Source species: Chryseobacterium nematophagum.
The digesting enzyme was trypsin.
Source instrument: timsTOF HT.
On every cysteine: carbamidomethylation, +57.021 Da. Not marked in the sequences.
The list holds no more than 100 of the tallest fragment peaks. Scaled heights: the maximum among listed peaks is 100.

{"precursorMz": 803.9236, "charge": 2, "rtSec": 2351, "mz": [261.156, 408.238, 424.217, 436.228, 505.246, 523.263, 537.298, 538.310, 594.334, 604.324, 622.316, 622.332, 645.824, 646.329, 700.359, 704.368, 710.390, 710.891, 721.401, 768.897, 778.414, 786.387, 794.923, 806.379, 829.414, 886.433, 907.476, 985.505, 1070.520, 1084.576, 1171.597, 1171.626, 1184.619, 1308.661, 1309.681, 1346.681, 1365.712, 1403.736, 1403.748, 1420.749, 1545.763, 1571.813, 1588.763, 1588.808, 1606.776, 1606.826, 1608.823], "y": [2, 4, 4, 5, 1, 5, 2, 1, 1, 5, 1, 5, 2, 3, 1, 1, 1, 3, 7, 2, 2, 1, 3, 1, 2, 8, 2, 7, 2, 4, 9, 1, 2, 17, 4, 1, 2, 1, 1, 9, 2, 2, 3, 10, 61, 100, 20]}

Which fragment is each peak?
y3+ (261.156), y4+ (424.217), y5+ (537.298), y6+ (700.359), y7+ (829.414), y8+ (886.433), y9+ (985.505), y10+ (1084.576), y11+ (1171.597), y12+ (1308.661), b4+ (436.228), b5+ (523.263), b6+ (622.332), b7+ (721.401), b8+ (778.414), b9+ (907.476), b10+ (1070.520), b12+ (1346.681), y12-H2O++ (645.824), y12-NH3++ (646.329), y13-H2O+ (1403.736), b5-H2O+ (505.246), b6-H2O+ (604.324), b7-NH3+ (704.368), a4+ (408.238), a6+ (594.334), prec-H2O++ (794.923), prec+ (1606.826)

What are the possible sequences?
{"ANLHSVVGEYLYGGK": 0.99}